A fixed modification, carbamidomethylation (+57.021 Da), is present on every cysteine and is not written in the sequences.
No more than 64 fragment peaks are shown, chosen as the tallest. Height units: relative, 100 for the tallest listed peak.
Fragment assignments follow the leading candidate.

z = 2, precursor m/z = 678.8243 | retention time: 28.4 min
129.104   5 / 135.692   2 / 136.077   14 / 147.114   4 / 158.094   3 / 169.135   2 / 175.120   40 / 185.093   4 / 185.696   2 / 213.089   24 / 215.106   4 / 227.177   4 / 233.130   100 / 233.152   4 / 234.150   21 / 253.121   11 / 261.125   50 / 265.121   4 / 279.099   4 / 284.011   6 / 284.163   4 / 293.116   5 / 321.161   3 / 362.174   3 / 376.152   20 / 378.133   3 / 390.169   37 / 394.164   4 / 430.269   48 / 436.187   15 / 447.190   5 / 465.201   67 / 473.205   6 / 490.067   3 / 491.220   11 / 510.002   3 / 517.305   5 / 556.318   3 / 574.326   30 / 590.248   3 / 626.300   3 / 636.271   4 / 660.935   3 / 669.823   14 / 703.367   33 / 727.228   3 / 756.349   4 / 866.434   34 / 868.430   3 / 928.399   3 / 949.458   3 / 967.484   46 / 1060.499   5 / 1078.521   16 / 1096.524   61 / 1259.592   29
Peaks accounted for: y1-H2O 129.104; immonium Y 136.077; y1 147.114; int SP 185.093; a2 233.130; y2 234.150; b2 261.125; int TY 265.121; int SPV 284.163; int YE 293.116; a3 362.174; int YET-H2O 376.152; b3 390.169; int YET 394.164; y4 430.269; b4-H2O 473.205; b4 491.220; y5 517.305; y6-H2O 556.318; y6 574.326; b5-H2O 636.271; prec-H2O++ 669.823; y7 703.367; y8 866.434; y9 967.484; y10-H2O 1078.521; y10 1096.524; y11 1259.592
Best hit: PYETYEGSPVSK [99%]
Modified residues: none
Mass error: +7.0 ppm
Explained intensity: 73%
Bonds covered: 10 of 11
Species: Homo sapiens

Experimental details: Sample from Homo sapiens. Peptides were fragmented with HCD.